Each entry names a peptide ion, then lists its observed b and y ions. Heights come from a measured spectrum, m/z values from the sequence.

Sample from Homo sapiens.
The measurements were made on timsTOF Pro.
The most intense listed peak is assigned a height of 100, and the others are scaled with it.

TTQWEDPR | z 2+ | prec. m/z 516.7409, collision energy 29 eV
picco 272.172: 100 [y2]
picco 387.199: 8 [y3]
picco 516.241: 22 [y4]
picco 517.241: 48 [b4]
picco 702.321: 53 [y5]
picco 761.310: 7 [b6]
picco 830.379: 39 [y6]
picco 931.427: 8 [y7]

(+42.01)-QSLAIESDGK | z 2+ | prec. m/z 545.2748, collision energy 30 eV
picco 204.134: 45 [y2]
picco 258.108: 52 [b2]
picco 406.193: 3 [y4]
picco 648.320: 100 [y6]
picco 719.357: 23 [y7]
picco 832.441: 32 [y8]
picco 919.473: 18 [y9]

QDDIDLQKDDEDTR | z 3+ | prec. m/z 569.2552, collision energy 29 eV
picco 244.093: 29 [b2]
picco 276.167: 32 [y2]
picco 318.135: 28 [y5 2+]
picco 359.120: 27 [b3]
picco 391.194: 25 [y3]
picco 439.696: 43 [y7 2+]
picco 472.204: 17 [b4]
picco 503.725: 58 [y8 2+]
picco 520.236: 49 [y4]
picco 536.251: 24 [b9 2+]
picco 560.267: 76 [y9 2+]
picco 587.231: 22 [b5]
picco 617.781: 100 [y10 2+]
picco 635.263: 94 [y5]
picco 658.286: 12 [b11 2+]
picco 674.323: 19 [y11 2+]
picco 700.315: 19 [b6]
picco 715.799: 24 [b12 2+]
picco 731.836: 24 [y12 2+]
picco 750.290: 33 [y6]
picco 789.350: 25 [y13 2+]
picco 878.385: 65 [y7]
picco 1006.444: 23 [y8]
picco 1119.528: 11 [y9]
picco 1234.555: 9 [y10]

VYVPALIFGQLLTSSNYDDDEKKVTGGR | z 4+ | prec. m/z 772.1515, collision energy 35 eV
picco 362.207: 42 [b3]
picco 610.299: 81 [y11 2+]
picco 617.373: 52 [y6]
picco 748.852: 68 [y13 2+]
picco 756.465: 30 [b7]
picco 792.368: 41 [y14 2+]
picco 835.884: 52 [y15 2+]
picco 886.408: 87 [y16 2+]
picco 942.950: 100 [y17 2+]
picco 999.492: 71 [y18 2+]
picco 1088.614: 23 [b10]
picco 1165.567: 16 [y21 2+]

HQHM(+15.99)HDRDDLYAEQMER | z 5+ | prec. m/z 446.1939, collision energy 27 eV
picco 266.125: 99 [b2]
picco 304.162: 80 [y2]
picco 403.184: 54 [b3]
picco 435.202: 100 [y3]
picco 520.247: 47 [y8 2+]
picco 563.261: 21 [y4]
picco 594.734: 64 [b9 2+]
picco 651.276: 65 [b10 2+]
picco 692.303: 51 [y5]
picco 713.325: 50 [y11 2+]
picco 732.807: 78 [b11 2+]
picco 1269.542: 23 [y10]

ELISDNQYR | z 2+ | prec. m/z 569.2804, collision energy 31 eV
picco 243.134: 10 [b2]
picco 338.182: 10 [y2]
picco 443.250: 12 [b4]
picco 466.241: 12 [y3]
picco 558.277: 6 [b5]
picco 580.284: 27 [y4]
picco 695.311: 20 [y5]
picco 782.343: 100 [y6]
picco 895.427: 47 [y7]
picco 1008.511: 15 [y8]

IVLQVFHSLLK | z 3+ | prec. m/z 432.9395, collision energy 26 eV
picco 260.197: 59 [y2]
picco 460.313: 67 [y4]
picco 486.287: 50 [y8 2+]
picco 542.829: 94 [y9 2+]
picco 592.364: 100 [y10 2+]
picco 597.372: 25 [y5]
picco 744.440: 47 [y6]
picco 843.509: 37 [y7]

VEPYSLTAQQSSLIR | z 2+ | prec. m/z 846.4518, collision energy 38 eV
picco 229.118: 82 [b2]
picco 326.171: 52 [b3]
picco 401.287: 46 [y3]
picco 488.319: 33 [y4]
picco 575.351: 48 [y5]
picco 576.266: 30 [b5]
picco 689.350: 28 [b6]
picco 703.410: 100 [y6]
picco 790.398: 20 [b7]
picco 831.468: 66 [y7]
picco 861.435: 61 [b8]
picco 902.505: 59 [y8]
picco 989.494: 42 [b9]
picco 1003.553: 55 [y9]
picco 1116.637: 29 [y10]
picco 1203.669: 64 [y11]
picco 1204.584: 36 [b11]
picco 1463.785: 37 [y13]

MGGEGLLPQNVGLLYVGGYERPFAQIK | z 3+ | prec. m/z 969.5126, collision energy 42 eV
picco 246.091: 17 [b3]
picco 260.197: 24 [y2]
picco 375.133: 40 [b4]
picco 388.255: 14 [y3]
picco 432.155: 14 [b5]
picco 459.293: 16 [y4]
picco 494.782: 31 [y8 2+]
picco 545.239: 40 [b6]
picco 633.336: 12 [y11 2+]
picco 658.323: 70 [b7]
picco 682.870: 26 [y12 2+]
picco 703.414: 28 [y6]
picco 755.376: 3 [b8]
picco 764.401: 19 [y13 2+]
picco 820.943: 14 [y14 2+]
picco 859.515: 26 [y7]
picco 877.485: 26 [y15 2+]
picco 883.434: 14 [b9]
picco 905.996: 6 [y16 2+]
picco 955.530: 22 [y17 2+]
picco 997.477: 16 [b10]
picco 1012.552: 9 [y18 2+]
picco 1076.581: 8 [y19 2+]
picco 1096.546: 2 [b11]
picco 1125.108: 100 [y20 2+]
picco 1181.650: 15 [y21 2+]
picco 1238.192: 22 [y22 2+]
picco 1265.664: 5 [y11]
picco 1266.651: 22 [b13]
picco 1266.702: 2 [y23 2+]
picco 1364.732: 14 [y12]